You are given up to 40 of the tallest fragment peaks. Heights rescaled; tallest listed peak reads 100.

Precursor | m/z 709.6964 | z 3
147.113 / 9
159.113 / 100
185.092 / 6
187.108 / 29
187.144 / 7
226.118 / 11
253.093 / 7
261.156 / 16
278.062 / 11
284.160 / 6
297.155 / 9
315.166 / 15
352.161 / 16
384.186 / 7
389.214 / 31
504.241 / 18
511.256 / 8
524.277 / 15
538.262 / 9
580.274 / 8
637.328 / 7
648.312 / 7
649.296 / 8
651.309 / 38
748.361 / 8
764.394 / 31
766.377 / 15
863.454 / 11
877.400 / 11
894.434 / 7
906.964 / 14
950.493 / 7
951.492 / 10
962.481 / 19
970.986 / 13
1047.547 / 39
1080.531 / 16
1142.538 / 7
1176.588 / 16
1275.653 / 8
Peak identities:
| m/z | ion |
|---|---|
| 147.113 | y1 |
| 159.113 | a2 |
| 185.092 | int. PS |
| 187.108 | b2 |
| 253.093 | int. DH |
| 261.156 | y2 |
| 284.160 | int. PSV |
| 297.155 | b3-H2O |
| 315.166 | b3 |
| 352.161 | int. VDH |
| 384.186 | b4-H2O |
| 389.214 | y4 |
| 504.241 | y5 |
| 524.277 | y10++ |
| 651.309 | y6 |
| 764.394 | y7 |
| 863.454 | y8 |
| 906.964 | y17++ |
| 950.493 | y9 |
| 951.492 | b9 |
| 962.481 | y18-NH3++ |
| 970.986 | y18++ |
| 1047.547 | y10 |
| 1080.531 | b10 |
| 1176.588 | y11 |
| 1275.653 | y12 |
Top candidate: SVQSVVDHVEPSVLFDGANK
Confidence: 99%
Modified residues: none; Theoretical neutral mass: 2126.0644 Da; Precursor error: +1.4 ppm; Backbone bonds with an ion: 13 of 19

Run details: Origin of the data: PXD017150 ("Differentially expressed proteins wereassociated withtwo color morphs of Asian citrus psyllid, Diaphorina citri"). The sample was obtained from Diaphorina citri. The digest was prepared with trypsin. The mass spectrometer was Q Exactive.